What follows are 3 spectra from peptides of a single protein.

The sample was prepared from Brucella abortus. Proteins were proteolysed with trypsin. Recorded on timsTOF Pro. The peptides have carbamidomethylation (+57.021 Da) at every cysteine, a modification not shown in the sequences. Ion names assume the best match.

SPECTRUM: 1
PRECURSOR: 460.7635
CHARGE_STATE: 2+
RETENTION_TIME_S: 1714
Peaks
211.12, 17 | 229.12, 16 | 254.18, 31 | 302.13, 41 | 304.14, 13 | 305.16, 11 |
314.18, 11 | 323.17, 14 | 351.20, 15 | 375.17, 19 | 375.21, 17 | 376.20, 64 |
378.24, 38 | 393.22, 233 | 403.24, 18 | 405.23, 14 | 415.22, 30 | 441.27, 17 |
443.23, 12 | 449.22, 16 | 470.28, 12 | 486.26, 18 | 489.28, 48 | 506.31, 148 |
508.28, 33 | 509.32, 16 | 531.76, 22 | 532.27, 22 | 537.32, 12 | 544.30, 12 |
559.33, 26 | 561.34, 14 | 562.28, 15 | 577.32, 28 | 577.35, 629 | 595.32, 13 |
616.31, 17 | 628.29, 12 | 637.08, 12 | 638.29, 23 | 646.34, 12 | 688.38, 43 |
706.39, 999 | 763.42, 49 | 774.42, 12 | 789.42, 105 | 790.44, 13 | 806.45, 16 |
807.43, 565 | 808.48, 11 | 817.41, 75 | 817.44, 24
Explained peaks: 302.13 (int. TEA), 375.21 (y3-H2O), 376.20 (y3-NH3), 393.22 (y3), 415.22 (b4), 489.28 (y4-NH3), 506.31 (y4), 577.35 (y5), 688.38 (y6-H2O), 706.39 (y6), 789.42 (y7-H2O), 807.43 (y7)
Top hit: ITEAIFAR (confident, 99%)

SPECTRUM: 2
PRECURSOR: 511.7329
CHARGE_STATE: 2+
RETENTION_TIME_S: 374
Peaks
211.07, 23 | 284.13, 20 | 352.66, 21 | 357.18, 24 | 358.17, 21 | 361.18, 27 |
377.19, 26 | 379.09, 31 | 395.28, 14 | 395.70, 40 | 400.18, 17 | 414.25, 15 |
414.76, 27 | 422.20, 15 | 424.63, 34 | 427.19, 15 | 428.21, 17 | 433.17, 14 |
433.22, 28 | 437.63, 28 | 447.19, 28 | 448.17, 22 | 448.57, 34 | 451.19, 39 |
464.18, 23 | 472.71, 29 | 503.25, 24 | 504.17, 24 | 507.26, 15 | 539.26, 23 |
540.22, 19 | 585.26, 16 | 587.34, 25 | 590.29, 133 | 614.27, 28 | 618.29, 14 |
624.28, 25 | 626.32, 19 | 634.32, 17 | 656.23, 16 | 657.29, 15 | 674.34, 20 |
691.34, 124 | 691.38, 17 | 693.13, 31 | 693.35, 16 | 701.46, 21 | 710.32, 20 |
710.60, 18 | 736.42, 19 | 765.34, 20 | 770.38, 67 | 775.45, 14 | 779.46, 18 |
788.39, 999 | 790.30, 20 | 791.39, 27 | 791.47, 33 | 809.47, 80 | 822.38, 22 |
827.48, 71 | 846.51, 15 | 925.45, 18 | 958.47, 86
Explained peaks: 357.18 (int. PTSA), 361.18 (y3), 428.21 (int. PTSAA), 433.17 (b4), 503.25 (y5), 590.29 (y6), 691.34 (y7), 770.38 (y8-H2O), 788.39 (y8)
Top hit: SM[Oxidation]PTSAAADR (confident, 99%)

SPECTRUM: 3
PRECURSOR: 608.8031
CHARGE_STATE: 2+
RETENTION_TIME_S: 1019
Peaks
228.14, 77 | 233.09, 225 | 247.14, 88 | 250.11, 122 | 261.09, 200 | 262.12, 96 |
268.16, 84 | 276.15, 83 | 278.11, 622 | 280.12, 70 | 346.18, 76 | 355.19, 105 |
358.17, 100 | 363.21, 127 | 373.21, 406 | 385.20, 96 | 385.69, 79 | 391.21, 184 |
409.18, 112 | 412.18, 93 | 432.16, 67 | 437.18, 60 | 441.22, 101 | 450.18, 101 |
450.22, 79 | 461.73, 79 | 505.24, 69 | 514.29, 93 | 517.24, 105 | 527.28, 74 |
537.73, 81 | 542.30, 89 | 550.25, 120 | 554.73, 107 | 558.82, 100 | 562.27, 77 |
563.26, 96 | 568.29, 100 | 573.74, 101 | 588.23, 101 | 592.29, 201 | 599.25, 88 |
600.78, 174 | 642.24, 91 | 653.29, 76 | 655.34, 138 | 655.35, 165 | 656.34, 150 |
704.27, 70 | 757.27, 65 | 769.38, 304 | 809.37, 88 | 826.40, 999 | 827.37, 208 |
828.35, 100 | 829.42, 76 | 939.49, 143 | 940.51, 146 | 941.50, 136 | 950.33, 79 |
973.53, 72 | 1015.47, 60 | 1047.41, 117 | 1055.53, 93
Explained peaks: 250.11 (a2), 261.09 (b2-NH3), 276.15 (y2), 278.11 (b2), 355.19 (y3-H2O), 363.21 (a3), 373.21 (y3), 385.20 (y8^2), 391.21 (b3), 461.73 (y10-NH3^2), 527.28 (y11^2), 562.27 (b5), 655.34 (y7), 769.38 (y8), 809.37 (y9-NH3), 826.40 (y9), 827.37 (b9-NH3), 939.49 (y10)
Top hit: YNIGNGGPAPEK (confident, 99%)

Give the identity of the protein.
phosphoglucomutase (alpha-D-glucose-1,6-bisphosphate-dependent) (pgm, Q57FV8).

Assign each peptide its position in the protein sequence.
YNIGNGGPAPEK (127-138), ITEAIFAR (139-146), SMPTSAAADR (321-330).

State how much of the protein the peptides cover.
Residues covered: 30; residues in the protein: 543; coverage: 6%.